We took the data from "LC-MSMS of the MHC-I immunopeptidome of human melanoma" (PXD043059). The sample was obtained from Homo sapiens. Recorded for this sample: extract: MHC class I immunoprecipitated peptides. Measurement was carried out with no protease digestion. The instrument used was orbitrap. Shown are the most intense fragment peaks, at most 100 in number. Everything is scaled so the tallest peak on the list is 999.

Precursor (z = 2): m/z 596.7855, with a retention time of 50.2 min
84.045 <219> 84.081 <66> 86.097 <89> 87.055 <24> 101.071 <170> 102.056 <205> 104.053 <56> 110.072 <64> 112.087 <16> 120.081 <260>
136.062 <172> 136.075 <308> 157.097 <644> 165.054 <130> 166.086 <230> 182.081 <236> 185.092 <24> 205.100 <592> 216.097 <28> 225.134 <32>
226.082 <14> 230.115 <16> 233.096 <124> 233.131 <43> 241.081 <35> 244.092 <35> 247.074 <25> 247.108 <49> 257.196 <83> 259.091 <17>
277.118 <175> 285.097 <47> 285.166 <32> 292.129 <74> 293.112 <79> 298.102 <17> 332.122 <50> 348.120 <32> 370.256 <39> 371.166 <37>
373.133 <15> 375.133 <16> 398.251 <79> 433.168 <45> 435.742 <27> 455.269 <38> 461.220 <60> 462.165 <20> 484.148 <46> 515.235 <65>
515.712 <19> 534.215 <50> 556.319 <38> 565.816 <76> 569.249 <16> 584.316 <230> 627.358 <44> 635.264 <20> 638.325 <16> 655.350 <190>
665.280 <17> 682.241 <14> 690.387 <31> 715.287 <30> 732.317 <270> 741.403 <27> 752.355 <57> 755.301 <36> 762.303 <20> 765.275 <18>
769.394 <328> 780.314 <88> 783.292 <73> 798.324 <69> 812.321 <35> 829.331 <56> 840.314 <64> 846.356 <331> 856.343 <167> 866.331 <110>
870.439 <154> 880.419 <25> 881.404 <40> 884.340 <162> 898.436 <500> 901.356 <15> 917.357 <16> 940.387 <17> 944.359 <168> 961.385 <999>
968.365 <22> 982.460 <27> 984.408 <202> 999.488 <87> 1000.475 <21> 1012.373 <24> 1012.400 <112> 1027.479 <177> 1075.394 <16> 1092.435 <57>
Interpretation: RQLGEANEEF - 99%
Mods: none
Molecular formula: C50H77N15O19
Error: +3.7 ppm
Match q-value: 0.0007
Protein's organism: Homo sapiens
Precursor neutral mass: 1191.556 Da
Residues whose order the peaks leave open: R1-Q2
Peaks accounted for: y1+ at 166.086 | b2+ at 285.166 | b3+ at 398.251 | b4+ at 455.269 | b5+ at 584.316 | b6+ at 655.350 | b7+ at 769.394 | b8+ at 898.436 | b9+ at 1027.479 | y2-H2O+ at 277.118 | b6-NH3+ at 638.325 | b8-H2O+ at 880.419 | b8-NH3+ at 881.404 | a3+ at 370.256 | a5+ at 556.319 | a6+ at 627.358 | a7+ at 741.403 | a8+ at 870.439 | a9+ at 999.488 | int(NEE) at 373.133 | imm E-H2O at 84.045 | imm L/I at 86.097 | imm N at 87.055 | imm Q at 101.071 | imm E at 102.056 | imm R-NH3 at 112.087 | imm F at 120.081